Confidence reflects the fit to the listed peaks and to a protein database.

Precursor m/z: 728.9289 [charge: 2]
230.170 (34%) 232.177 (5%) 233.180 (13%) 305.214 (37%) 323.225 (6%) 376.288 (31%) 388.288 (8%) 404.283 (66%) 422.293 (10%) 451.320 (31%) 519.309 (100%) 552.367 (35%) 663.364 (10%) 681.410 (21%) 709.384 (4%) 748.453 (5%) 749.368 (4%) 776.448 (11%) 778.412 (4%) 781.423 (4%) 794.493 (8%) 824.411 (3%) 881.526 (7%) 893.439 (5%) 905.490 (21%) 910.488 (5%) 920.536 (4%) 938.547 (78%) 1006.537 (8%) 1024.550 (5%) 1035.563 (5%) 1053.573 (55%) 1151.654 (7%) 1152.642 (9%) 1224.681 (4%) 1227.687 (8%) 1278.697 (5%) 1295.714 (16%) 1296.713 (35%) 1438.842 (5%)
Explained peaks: 305.214 cleaved tag | 376.288 a1 | 404.283 b1 | 451.320 y1 | 519.309 b2 | 552.367 y2 | 663.364 b4 | 681.410 y3 | 748.453 a5 | 776.448 b5 | 794.493 y4 | 881.526 y5 | 905.490 b6 | 920.536 y6-18 | 938.547 y6 | 1006.537 b7 | 1035.563 y7-18 | 1053.573 y7
Interpretation: (tmtpro)-VN(deam)GSLETK(tmtpro) - near certain
Modifications: a TMTpro tag on the N-terminus, deamidation on N2 and a TMTpro tag on K8; Chemical formula: C51[13C]14H111N11[15N]4O21; Precursor mass error: +0.2 ppm; Share of listed intensity explained: 73%; Cleavages seen: 7 of 7; From protein: Non-selective voltage-gated ion channel VDAC1 (Vdac1, Q60932); Residues: 67-74; Organism: Mus musculus; Order taken from the database: none

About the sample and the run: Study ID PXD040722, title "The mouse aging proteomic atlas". Origin (species): Mus musculus. Sample conditions: strain: C57BL/6J; genotype: wild type; mixed in run: ages 6, 15, 24 and 30 months. The proteins were cleaved with trypsin. Mass spectrometer: Orbitrap Fusion Lumos.